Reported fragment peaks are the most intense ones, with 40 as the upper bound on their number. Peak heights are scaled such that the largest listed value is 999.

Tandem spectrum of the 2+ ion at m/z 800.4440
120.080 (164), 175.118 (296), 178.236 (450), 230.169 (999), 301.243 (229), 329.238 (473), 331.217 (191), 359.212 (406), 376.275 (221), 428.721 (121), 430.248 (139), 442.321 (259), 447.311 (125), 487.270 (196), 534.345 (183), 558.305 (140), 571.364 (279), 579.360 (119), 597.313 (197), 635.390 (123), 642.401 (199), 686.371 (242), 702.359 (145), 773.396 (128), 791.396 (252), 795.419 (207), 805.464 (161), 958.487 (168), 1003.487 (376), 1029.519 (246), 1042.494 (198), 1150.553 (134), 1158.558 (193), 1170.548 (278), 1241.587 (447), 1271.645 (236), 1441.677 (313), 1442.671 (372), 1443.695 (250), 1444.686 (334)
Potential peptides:
1. (+229.16)-VIEAYC(+57.02)TSAK(+229.16), probability 99%
Modified residues: a TMT 6/10/11-plex tag on the N-terminus, carbamidomethylation on C6 and a TMT 6/10/11-plex tag on K10; Molecular formula: C65[13C]8H120N14[15N]2O21S; Calculated monoisotopic mass: 1598.8744 Da; Error: -0.6 ppm; Bond coverage: 9 of 9; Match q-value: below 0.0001
What each peak is: 230.169 whole tag, 301.243 a1, 329.238 b1, 376.275 y1, 442.321 b2, 447.311 y2, 534.345 y3, 571.364 b3, 635.390 y4, 642.401 b4, 795.419 y5, 805.464 b5, 958.487 y6, 1029.519 y7, 1158.558 y8, 1271.645 y9

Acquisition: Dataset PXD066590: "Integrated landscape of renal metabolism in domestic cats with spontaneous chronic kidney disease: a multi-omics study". Species sampled: Felis catus. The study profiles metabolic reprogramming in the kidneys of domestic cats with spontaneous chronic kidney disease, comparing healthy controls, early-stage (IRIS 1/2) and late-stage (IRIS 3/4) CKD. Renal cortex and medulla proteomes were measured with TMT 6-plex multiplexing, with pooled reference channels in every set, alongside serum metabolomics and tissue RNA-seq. Recorded for this sample: material: kidney cortex. Cleaved with trypsin. Tandem mass spectra were obtained on Orbitrap Fusion Lumos.